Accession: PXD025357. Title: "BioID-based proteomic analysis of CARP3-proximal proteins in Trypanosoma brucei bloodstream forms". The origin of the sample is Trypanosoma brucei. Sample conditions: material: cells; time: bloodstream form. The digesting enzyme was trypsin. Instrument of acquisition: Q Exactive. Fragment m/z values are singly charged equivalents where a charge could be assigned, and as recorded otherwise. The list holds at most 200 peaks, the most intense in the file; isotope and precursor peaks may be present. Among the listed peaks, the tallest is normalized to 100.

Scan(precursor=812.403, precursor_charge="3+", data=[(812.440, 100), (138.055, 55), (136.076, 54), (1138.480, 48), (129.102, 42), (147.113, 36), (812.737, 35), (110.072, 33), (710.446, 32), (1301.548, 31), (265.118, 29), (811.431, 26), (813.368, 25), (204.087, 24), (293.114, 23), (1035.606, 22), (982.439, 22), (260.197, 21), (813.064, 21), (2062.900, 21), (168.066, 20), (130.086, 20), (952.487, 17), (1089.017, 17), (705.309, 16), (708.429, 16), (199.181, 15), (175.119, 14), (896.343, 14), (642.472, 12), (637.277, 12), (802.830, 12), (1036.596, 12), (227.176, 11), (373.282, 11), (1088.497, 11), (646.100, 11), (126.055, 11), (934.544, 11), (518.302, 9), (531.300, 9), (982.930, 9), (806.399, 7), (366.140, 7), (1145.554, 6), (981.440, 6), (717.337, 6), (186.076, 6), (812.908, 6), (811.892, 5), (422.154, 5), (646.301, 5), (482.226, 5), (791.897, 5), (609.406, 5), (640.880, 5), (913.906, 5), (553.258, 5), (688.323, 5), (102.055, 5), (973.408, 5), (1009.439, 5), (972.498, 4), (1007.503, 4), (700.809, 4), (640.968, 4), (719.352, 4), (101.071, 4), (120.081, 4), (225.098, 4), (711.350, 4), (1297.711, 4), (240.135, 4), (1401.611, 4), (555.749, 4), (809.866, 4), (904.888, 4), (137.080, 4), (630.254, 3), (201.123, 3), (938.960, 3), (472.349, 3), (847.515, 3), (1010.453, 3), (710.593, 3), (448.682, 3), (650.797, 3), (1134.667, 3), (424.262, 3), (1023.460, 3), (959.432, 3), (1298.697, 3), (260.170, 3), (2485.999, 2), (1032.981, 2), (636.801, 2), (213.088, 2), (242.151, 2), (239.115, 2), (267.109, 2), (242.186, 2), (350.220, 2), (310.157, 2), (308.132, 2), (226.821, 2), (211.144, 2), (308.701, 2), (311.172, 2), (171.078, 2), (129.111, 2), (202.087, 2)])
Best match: YEEAHEHLQ[Deamidated]YVTSHTHVLLK (99%)
Modifications: deamidation on Q9
Calculated mass: 2434.1917 Da
Explained intensity: 49%
Bond coverage: 16 of 19
Taxon: Trypanosoma brucei
Measured neutral mass: 2434.187 Da
Order taken from the database: Y1-E2, A4-H5, E6-H7
Assigned peaks:
* 102.055 = immonium E
* 110.072 = immonium H
* 129.102 = y1-18
* 130.086 = y1-17
* 136.076 = immonium Y
* 137.080 = immonium Y isotope
* 147.113 = y1
* 199.181 = int LL-28
* 201.123 = int VT
* 225.098 = int SH
* 227.176 = int LL
* 239.115 = int HT
* 242.186 = y2-18
* 260.197 = y2
* 265.118 = a2
* 267.109 = int HE
* 293.114 = b2
* 350.220 = int HVL
* 373.282 = y3
* 422.154 = b3
* 424.262 = y7^2+
* 448.682 = b7^2+
* 472.349 = y4
* 518.302 = y9^2+
* 609.406 = y5
* 630.254 = b5
* 700.809 = b11^2+
* 710.446 = y6
* 806.399 = prec-18^3+
* 847.515 = y7
* 896.343 = b7
* 904.888 = b15-18^2+
* 913.906 = b15^2+
* 934.544 = y8
* 981.440 = a8
* 982.439 = b16^2+
* 1009.439 = b8
* 1023.460 = b17-17^2+
* 1035.606 = y9
* 1088.497 = b18^2+
* 1134.667 = y10
* 1138.480 = b9
* 1297.711 = y11
* 1301.548 = b10
* 2062.900 = b17